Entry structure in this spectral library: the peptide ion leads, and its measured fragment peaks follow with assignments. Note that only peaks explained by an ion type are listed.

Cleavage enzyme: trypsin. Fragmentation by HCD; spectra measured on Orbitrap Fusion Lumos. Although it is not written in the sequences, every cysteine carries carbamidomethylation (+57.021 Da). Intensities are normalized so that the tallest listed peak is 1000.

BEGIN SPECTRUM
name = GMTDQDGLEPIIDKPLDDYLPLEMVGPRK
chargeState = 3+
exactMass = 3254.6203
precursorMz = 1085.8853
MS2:
161.074; 80 [a2]
189.069; 94 [b2]
244.093; 61 [internal DQ]
290.117; 90 [b3]
324.227; 47 [internal PII]
345.142; 78 [internal TDQ]
405.143; 67 [b4]
439.255; 76 [internal PIID]
457.290; 108 [y4]
460.167; 108 [internal TDQD]
513.794; 205 [y9++]
515.192; 46 [b5-H2O]
533.204; 62 [b5]
567.353; 111 [internal PIIDK]
630.222; 48 [b6-H2O]
648.233; 138 [b6]
687.401; 66 [y6]
800.330; 76 [b8-H2O]
801.311; 58 [b8-NH3]
816.446; 57 [y7]
818.341; 134 [b8]
871.963; 128 [y15++]
929.354; 115 [b9-H2O]
936.016; 166 [y16++]
936.523; 226 [y16++ iso1]
947.383; 191 [b9]
993.531; 140 [y17++]
1023.204; 87 [y27+++]
1026.581; 964 [y9]
1050.071; 201 [y18++]
1079.890; 113 [parent-H2O+++]
1115.532; 54 [b20++]
1139.663; 77 [y10]
1146.126; 50 [y20-H2O++]
1155.147; 1000 [y20++]
1157.522; 72 [b11]
1210.650; 133 [y21-H2O++]
1211.144; 250 [y21-NH3++]
1219.665; 314 [y21++]
1276.194; 52 [y22++]
1284.737; 70 [y11-H2O]
1302.720; 76 [y11]
1304.721; 332 [y23++]
1362.238; 195 [y24++]
1417.750; 158 [y12]
1426.249; 45 [y25++]
1483.759; 83 [y26++]
1742.933; 118 [y15]
END SPECTRUM
Certainty: 99%

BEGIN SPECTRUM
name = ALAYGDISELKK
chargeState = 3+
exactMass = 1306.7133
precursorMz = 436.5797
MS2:
129.103; 310 [y1-H2O]
130.087; 306 [y1-NH3]
136.076; 541 [immonium Y]
147.114; 375 [y1]
157.134; 1000 [a2]
185.129; 220 [b2]
275.209; 167 [y2]
336.119; 82 [internal YGD]
445.256; 129 [y8++]
517.344; 92 [y4]
526.784; 345 [y9++]
562.300; 100 [y10++]
604.368; 268 [y5]
717.449; 259 [y6]
832.467; 132 [y7]
889.501; 931 [y8]
END SPECTRUM
Certainty: 99%

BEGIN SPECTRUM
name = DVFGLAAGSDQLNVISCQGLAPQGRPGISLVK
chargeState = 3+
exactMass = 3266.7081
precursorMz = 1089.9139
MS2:
120.081; 74 [immonium F]
187.109; 122 [a2]
205.098; 37 [internal FG]
215.103; 114 [b2]
242.150; 47 [internal QL]
318.181; 59 [internal FGL]
362.170; 65 [b3]
391.201; 28 [a4]
419.194; 385 [b4]
532.277; 194 [b5]
575.316; 79 [a6]
576.351; 176 [y11++]
585.306; 43 [b6-H2O]
603.319; 160 [b6]
611.870; 59 [y12++]
646.356; 58 [a7]
656.345; 31 [b7-H2O]
674.353; 123 [b7]
713.461; 87 [y7]
731.372; 32 [b8]
840.970; 37 [y16++]
884.483; 152 [y17++]
926.582; 31 [y9]
941.035; 117 [y18++]
990.569; 36 [y19++]
1047.580; 140 [y20++]
1084.245; 35 [parent-NH3+++]
1104.135; 81 [y21++]
1151.693; 213 [y11]
1168.159; 113 [y22++]
1222.726; 73 [y12]
1225.672; 114 [y23++]
1269.179; 133 [y24++]
1269.686; 249 [y24++ iso1]
1288.688; 31 [y25-H2O++]
1297.694; 559 [y25++]
1324.214; 31 [y26-H2O++]
1324.697; 100 [y26-NH3++]
1333.213; 401 [y26++]
1333.715; 751 [y26++ iso1]
1359.732; 29 [y27-H2O++]
1360.211; 53 [y27-NH3++]
1368.731; 532 [y27++]
1369.233; 1000 [y27++ iso1]
1387.670; 27 [b14]
1392.836; 31 [y14]
1425.275; 33 [y28++]
1425.774; 94 [y28++ iso1]
1445.259; 28 [y29-NH3++]
1453.795; 81 [y29++]
1454.290; 187 [y29++ iso1]
1767.968; 52 [y17]
END SPECTRUM
Certainty: 99%